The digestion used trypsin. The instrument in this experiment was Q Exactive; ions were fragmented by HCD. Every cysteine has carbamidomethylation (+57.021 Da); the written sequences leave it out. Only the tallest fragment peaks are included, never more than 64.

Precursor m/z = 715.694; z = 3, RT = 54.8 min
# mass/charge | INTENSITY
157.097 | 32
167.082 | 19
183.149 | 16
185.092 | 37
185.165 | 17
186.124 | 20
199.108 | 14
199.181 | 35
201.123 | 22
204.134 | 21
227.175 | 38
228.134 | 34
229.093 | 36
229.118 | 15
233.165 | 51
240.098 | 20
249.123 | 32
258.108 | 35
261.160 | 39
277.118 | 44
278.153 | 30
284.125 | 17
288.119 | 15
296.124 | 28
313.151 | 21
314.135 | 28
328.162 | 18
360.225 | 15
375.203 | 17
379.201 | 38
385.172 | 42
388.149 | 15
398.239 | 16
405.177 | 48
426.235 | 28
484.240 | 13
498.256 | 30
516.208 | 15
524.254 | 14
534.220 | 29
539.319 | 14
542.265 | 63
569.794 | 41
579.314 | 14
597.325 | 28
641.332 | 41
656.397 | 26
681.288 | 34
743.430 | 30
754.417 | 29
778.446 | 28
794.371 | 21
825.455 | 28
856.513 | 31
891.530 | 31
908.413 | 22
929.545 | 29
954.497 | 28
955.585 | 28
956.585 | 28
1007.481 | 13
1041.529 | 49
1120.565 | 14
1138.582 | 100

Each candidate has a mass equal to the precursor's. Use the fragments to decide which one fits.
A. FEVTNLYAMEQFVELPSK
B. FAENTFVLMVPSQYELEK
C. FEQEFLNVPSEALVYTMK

FEQEFLNVPSEALVYTMK, listed as C. b and y ions matched: 1 for A, 0 for B and 17 for C.

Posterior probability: 0.99
Annotation: 278.15 -> y2 | 379.20 -> y3 | 542.27 -> y4 | 641.33 -> y5 | 754.42 -> y6 | 825.46 -> y7 | 954.50 -> y8 | 1041.53 -> y9 | 1138.58 -> y10 | 569.79 -> y10^2 | 277.12 -> b2 | 405.18 -> b3 | 534.22 -> b4 | 681.29 -> b5 | 794.37 -> b6 | 908.41 -> b7 | 1007.48 -> b8 | 524.25 -> y4-H2O | 1120.57 -> y10-H2O | 388.15 -> b3-NH3 | 516.21 -> b4-H2O | 249.12 -> a2 | 157.10 -> int. PS-CO | 167.08 -> int. PS-H2O | 185.09 -> int. PS | 228.13 -> int. LN | 233.17 -> int. FL-CO | 240.10 -> int. EQ-H2O | 258.11 -> int. EQ | 261.16 -> int. FL | 288.12 -> int. SEA | 296.12 -> int. PSE-H2O | 314.14 -> int. PSE | 375.20 -> int. FLN | 385.17 -> int. PSEA | 498.26 -> int. PSEAL | 597.33 -> int. PSEALV
Probably co-isolated: IPTNIITGFLGVGK [z=2] - 204.13 -> y2 | 360.23 -> y4 | 426.24 -> b4 | 539.32 -> b5 | 778.45 -> y8 | 891.53 -> y9